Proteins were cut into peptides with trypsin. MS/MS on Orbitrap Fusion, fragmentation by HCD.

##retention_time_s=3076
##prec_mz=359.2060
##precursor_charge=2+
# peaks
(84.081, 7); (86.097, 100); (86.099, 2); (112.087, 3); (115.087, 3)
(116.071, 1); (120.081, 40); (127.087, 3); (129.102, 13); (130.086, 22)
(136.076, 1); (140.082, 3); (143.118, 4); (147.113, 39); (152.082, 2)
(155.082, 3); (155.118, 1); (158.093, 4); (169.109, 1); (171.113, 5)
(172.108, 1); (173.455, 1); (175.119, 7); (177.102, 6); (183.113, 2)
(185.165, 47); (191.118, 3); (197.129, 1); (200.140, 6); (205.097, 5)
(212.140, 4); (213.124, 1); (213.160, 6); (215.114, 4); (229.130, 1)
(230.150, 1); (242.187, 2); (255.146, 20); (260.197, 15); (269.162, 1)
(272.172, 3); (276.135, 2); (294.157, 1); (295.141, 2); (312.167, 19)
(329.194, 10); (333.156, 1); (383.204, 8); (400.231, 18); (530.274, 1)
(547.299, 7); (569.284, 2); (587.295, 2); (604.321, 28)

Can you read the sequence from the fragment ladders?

Precursor m/z 359.2060, charge 2+, neutral mass 716.397 Da.

y ladder, starting at 19.018 for water plus a proton, read from the C-terminus:
y1 175.119: +156.101 = R
y2 272.172: +97.053 = P
y3 329.194: +57.022 = G
y4 400.231: +71.037 = A
y5 547.299: +147.068 = F
y6 604.321: +57.022 = G
Beyond the last y ion, up to the whole peptide (MH+): 113.08 = L/I

The peptide comes out as IGFAGPR, calculated mass 716.397 Da. The masses do not tell L from I, so that choice is not read from the ladders.

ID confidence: confident
Assignments: 175.119 -> y1, 272.172 -> y2, 329.194 -> y3, 400.231 -> y4, 547.299 -> y5, 604.321 -> y6, 171.113 -> b2, 158.093 -> y1-NH3, 255.146 -> y2-NH3, 312.167 -> y3-NH3, 383.204 -> y4-NH3, 530.274 -> y5-NH3, 587.295 -> y6-NH3, 143.118 -> a2, 127.087 -> int. GP-CO, 155.082 -> int. GP, 177.102 -> int. GF-CO, 205.097 -> int. GF, 276.135 -> int. GFA, 333.156 -> int. GFAG, 86.097 -> imm L/I, 112.087 -> imm R-NH3, 120.081 -> imm F